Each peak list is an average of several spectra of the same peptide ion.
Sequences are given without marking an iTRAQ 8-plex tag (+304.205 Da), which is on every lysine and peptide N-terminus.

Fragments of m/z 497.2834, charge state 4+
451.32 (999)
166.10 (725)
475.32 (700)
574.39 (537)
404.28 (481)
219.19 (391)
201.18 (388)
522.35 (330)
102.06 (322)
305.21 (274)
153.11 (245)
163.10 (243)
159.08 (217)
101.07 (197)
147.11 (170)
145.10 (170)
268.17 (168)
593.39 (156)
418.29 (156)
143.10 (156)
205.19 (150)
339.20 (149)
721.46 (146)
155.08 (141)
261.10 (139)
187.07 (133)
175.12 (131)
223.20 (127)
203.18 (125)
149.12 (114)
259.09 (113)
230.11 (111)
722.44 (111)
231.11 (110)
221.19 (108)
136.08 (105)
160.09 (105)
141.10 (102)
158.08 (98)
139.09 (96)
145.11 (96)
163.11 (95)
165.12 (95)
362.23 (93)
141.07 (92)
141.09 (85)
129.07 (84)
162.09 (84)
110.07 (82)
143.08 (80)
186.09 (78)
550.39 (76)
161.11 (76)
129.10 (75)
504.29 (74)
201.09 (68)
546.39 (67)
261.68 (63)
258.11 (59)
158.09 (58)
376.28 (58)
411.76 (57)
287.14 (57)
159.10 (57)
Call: VAVFTQGAN[Deamidated]AEAAK (0.99)
Monoisotopic mass: 1985.1043 Da
Share of listed intensity explained: 40%
Stretches of unproven order: T5-E11
Annotated peaks:
m/z 451.32: y1
m/z 522.35: y2
m/z 261.68: y2(2+)
m/z 593.39: y3
m/z 404.28: b1
m/z 475.32: b2
m/z 574.39: b3
m/z 721.46: b4
m/z 376.28: a1
m/z 546.39: a3
m/z 258.11: internal AN[Deamidated]A
m/z 287.14: internal TQG
m/z 101.07: imm. Q
m/z 102.06: imm. E
m/z 305.21: intact tag

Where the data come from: The sample material stems from Escherichia coli. The experiment used HCD for fragmentation.